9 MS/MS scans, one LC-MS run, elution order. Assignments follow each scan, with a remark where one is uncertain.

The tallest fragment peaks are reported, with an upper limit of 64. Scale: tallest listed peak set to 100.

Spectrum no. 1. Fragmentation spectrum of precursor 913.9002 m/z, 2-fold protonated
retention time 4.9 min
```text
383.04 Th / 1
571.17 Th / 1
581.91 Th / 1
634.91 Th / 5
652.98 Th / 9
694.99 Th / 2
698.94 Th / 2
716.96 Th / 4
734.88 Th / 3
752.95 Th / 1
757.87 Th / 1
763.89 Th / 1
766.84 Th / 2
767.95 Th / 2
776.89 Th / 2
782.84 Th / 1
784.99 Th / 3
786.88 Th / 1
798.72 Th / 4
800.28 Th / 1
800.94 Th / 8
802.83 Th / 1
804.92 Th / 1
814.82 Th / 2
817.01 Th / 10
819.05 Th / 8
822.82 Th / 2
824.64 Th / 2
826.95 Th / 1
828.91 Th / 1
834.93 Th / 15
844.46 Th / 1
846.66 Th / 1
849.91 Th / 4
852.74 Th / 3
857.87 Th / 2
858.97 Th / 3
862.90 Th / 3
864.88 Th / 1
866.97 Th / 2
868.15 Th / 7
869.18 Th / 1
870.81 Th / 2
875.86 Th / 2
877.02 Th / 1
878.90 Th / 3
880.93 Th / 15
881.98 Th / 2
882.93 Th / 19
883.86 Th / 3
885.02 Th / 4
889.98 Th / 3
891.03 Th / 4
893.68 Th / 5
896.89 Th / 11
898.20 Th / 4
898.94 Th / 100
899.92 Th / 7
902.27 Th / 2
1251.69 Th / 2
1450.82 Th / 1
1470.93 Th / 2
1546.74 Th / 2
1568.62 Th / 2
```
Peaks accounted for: none
What it could be: unidentified

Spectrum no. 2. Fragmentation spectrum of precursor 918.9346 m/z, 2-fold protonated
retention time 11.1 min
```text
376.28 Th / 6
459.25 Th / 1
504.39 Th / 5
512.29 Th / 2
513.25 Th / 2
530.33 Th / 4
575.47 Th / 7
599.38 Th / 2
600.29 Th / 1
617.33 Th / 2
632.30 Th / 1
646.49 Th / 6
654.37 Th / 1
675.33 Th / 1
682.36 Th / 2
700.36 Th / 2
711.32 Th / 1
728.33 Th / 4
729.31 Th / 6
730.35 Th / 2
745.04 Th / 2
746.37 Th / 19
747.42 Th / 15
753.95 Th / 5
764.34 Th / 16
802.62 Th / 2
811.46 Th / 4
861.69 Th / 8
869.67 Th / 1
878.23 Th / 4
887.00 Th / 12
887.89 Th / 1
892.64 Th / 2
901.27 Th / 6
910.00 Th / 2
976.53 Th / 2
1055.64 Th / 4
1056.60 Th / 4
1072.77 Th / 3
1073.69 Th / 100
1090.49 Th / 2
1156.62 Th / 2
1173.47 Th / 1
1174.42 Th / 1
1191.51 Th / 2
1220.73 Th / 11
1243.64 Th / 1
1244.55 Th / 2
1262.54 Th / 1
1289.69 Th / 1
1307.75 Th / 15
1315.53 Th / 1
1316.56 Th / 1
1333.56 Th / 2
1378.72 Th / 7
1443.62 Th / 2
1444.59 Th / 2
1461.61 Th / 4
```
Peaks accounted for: none
What it could be: unassigned

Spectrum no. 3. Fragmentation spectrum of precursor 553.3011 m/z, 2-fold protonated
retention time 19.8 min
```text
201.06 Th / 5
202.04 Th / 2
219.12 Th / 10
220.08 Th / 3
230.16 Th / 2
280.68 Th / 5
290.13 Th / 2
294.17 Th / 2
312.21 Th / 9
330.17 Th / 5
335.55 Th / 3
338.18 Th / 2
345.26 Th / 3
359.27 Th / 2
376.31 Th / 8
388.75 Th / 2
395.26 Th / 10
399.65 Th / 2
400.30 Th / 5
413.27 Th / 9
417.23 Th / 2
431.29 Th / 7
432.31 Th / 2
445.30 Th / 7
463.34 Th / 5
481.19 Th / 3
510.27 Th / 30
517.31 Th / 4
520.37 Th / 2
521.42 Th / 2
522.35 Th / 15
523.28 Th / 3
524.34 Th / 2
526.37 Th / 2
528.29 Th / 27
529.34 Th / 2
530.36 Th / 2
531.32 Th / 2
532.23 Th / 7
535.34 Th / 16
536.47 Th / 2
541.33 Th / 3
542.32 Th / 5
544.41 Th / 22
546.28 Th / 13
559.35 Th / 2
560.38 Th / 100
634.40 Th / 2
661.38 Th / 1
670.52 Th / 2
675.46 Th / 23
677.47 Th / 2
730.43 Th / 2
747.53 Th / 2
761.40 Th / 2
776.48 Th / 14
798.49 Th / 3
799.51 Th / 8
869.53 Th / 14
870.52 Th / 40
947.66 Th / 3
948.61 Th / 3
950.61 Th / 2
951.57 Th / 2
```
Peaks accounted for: none
What it could be: no reliable match

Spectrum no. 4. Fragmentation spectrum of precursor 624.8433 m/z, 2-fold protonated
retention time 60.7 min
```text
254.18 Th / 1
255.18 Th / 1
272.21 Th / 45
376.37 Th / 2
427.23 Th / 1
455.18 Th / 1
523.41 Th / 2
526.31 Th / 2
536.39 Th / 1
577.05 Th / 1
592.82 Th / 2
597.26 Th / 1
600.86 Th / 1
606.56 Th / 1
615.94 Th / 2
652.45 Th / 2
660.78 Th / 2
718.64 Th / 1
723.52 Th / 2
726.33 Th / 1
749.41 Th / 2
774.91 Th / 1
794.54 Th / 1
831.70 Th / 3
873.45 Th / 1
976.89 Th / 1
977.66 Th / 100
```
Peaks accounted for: none
What it could be: unknown

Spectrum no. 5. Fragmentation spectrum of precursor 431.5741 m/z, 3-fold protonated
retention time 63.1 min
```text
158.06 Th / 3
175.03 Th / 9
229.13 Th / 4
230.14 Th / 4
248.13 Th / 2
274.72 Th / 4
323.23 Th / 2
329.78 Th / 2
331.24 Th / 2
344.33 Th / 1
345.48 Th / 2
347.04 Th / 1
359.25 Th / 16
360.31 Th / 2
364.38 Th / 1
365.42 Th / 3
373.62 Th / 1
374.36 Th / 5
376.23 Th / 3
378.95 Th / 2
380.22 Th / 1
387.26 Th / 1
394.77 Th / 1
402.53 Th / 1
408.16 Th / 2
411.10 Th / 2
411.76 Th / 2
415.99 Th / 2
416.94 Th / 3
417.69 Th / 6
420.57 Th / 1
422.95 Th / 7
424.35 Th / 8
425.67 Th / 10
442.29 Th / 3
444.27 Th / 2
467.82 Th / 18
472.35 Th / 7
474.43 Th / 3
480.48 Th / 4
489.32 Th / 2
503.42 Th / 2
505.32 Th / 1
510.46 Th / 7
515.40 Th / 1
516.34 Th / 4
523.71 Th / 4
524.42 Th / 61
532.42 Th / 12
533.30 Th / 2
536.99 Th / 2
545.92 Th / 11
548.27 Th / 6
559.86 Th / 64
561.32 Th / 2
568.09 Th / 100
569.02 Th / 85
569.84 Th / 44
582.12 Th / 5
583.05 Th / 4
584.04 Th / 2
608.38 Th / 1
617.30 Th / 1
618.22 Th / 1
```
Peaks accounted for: none
What it could be: unassigned

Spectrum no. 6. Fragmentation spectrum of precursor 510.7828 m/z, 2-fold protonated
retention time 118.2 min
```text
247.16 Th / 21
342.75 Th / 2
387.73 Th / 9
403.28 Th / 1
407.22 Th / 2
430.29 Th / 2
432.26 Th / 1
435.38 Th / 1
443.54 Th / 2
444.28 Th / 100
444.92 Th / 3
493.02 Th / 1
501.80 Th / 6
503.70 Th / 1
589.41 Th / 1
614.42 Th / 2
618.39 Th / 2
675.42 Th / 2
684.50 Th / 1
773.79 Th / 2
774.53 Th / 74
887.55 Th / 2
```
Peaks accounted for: 501.80 (precursor-H2O++); 675.42 (b4)
What it could be:
#1 [+229.1629]-MASRGGGR 75%

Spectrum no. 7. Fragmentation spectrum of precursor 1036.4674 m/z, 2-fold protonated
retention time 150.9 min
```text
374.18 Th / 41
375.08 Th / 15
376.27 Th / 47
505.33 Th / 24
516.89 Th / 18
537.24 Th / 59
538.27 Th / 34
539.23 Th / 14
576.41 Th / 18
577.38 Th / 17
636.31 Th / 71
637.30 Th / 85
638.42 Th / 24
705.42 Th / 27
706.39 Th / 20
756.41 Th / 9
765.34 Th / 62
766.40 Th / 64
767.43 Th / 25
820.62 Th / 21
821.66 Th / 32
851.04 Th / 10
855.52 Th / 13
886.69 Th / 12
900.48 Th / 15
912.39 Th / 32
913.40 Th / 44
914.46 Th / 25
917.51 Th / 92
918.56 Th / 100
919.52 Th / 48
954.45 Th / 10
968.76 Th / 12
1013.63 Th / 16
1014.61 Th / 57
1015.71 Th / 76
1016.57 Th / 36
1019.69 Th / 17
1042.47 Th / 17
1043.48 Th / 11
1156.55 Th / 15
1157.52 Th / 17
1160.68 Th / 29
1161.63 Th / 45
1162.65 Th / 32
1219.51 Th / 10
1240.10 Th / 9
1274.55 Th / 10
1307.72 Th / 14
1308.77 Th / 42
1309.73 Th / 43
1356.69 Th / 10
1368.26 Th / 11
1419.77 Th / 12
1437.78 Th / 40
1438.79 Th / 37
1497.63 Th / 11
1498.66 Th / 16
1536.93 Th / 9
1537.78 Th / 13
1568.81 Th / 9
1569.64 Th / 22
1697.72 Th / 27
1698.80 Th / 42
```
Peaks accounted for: none
What it could be: no reliable match

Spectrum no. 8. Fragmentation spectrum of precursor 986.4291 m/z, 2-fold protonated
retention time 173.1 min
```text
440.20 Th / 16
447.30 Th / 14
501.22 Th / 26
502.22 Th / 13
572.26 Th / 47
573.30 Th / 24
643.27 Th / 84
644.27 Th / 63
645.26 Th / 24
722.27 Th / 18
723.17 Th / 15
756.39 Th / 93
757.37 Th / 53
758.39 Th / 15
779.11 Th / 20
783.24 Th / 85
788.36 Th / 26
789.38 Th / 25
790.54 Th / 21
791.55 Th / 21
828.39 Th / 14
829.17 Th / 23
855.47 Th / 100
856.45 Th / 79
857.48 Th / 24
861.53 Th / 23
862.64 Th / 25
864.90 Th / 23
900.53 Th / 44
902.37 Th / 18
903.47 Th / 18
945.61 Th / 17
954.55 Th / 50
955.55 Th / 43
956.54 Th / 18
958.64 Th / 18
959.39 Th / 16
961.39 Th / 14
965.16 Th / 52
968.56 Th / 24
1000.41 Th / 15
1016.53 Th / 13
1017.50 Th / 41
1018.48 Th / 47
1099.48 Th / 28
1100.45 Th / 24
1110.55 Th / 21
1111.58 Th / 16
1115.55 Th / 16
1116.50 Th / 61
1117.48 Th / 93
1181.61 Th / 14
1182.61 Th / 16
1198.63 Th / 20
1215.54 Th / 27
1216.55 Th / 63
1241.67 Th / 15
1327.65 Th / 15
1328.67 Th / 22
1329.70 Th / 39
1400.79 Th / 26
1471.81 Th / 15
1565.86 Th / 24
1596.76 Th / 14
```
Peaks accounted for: none
What it could be: no peptide assigned

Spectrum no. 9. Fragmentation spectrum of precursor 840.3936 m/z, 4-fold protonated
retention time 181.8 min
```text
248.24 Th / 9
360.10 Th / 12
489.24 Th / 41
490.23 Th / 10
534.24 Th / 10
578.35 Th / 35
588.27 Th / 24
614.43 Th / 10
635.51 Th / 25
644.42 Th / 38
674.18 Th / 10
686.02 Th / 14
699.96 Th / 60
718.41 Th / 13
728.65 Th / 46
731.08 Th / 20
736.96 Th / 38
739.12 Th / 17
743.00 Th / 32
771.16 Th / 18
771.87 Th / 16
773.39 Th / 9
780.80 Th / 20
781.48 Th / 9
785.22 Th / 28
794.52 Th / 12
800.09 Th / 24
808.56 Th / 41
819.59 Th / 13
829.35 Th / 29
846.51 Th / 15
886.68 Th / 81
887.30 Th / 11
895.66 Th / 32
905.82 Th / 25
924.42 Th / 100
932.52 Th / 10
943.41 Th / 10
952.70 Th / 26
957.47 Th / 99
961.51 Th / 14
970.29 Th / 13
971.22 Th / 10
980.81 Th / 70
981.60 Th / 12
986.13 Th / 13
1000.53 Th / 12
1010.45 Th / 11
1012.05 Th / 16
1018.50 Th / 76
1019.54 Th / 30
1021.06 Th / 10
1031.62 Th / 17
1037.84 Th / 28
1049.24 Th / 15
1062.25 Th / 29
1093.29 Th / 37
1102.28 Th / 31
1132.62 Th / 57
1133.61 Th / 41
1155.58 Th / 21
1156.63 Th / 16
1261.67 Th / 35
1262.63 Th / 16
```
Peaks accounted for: none
What it could be: none found

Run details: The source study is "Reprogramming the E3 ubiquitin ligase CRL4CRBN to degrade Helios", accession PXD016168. The sample was obtained from Homo sapiens. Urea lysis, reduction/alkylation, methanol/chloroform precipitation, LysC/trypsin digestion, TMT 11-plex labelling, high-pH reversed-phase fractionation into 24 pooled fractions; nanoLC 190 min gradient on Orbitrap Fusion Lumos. The sample: run type: fraction series; strain: Jurkat; material: cells; health: T-cell acute lymphoblastic leukemia cell line; time: 4 hours; tmt channels: vehicle (DMSO) x3, ALV1 1 µM, ALV2 1 µM; fraction: 11. The digesting enzyme was trypsin. MS2 spectra: CID, acquired on Orbitrap Fusion Lumos. Fragment tolerance: 0.5 m/z.